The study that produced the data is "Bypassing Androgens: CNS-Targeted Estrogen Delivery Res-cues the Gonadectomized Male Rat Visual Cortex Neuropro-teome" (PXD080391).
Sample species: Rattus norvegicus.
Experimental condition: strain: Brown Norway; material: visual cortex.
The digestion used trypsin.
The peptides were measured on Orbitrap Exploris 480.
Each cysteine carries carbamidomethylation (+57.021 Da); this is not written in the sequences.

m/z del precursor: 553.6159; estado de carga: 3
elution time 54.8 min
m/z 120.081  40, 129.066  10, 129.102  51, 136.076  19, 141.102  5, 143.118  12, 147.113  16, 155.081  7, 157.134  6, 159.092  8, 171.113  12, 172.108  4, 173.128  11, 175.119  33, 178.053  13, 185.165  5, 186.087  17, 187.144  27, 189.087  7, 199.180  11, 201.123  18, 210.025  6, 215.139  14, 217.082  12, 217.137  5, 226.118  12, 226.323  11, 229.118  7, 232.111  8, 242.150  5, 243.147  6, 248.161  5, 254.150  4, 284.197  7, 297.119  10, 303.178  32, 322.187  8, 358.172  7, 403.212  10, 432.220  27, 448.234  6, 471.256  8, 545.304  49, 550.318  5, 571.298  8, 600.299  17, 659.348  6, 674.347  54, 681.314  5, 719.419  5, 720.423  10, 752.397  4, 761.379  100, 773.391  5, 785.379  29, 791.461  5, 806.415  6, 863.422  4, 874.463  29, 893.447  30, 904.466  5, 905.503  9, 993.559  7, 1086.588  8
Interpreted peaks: {"175.12": "y1", "303.18": "y2", "432.22": "y3", "545.30": "y4", "674.35": "y5", "761.38": "y6", "874.46": "y7", "243.15": "b2", "358.17": "b3", "471.26": "b4", "600.30": "b5", "785.38": "b7", "226.12": "b2-NH3", "173.13": "internal LS-CO", "186.09": "internal GQ", "189.09": "internal SE-CO", "201.12": "internal LS", "217.08": "internal SE", "229.12": "internal DL", "242.15": "internal QL"}
Putative peptide: NKDLEGQLSELEQR
Confidence: 0.99
Could also be: none
Calculated monoisotopic mass: 1657.8271 Da
Intensity explained: 51%
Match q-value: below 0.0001
Protein: Homer protein homolog 1 (Homer1, Q9Z214)
Residues: 310-323
Organism: Rattus norvegicus
Residues whose order the peaks leave open: N1-K2, G6-Q7